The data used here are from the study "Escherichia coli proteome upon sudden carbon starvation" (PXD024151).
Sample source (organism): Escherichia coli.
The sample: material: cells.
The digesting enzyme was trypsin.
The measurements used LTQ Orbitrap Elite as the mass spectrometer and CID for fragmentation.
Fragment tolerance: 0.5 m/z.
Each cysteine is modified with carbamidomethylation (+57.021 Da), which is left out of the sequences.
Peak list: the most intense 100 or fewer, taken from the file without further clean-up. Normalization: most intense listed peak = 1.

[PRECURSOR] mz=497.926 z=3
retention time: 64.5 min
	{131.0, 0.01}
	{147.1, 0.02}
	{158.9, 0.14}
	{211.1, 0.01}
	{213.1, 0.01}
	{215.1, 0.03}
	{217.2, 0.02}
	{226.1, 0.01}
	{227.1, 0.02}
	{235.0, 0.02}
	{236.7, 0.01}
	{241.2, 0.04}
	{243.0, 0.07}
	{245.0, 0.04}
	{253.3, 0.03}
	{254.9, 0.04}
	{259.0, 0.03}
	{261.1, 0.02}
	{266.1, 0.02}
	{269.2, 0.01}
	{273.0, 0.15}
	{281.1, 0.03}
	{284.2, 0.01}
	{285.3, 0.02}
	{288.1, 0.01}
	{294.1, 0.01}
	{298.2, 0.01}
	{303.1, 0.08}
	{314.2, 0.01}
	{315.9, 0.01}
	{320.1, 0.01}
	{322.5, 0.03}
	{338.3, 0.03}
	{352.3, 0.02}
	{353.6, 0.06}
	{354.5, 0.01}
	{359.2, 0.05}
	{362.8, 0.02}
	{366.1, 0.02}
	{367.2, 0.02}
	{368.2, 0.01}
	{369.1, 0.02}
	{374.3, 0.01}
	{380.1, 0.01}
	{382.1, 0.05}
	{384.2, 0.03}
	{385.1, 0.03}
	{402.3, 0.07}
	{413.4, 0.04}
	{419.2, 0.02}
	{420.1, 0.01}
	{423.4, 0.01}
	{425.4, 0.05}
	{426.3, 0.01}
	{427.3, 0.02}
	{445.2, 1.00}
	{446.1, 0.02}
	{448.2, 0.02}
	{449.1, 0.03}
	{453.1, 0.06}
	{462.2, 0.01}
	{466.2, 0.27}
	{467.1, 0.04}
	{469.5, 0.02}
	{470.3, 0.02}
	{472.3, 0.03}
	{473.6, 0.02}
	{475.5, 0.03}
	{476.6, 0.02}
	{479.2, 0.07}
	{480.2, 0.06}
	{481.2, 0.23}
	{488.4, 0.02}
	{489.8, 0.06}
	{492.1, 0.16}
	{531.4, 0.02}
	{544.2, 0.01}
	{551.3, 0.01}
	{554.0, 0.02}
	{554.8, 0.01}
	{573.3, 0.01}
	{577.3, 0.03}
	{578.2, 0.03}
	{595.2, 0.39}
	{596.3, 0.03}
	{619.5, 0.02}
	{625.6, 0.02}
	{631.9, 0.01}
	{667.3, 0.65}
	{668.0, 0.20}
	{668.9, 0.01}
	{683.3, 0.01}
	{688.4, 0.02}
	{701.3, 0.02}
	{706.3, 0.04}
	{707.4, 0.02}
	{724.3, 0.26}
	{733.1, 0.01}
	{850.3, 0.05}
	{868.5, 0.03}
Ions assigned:
303.1: y2+ +KR
402.3: y3+ +V
595.2: b11++
445.2: b4+ or b8++
492.1: precursor-H2O+++
Possible peptides: {"DIDTETLTNSVKR": "less likely, 25%", "LLSLCGPFDDNIK": "less likely, 15%"}
The evidence is split between these peptides.
Measured neutral mass: 1490.756 Da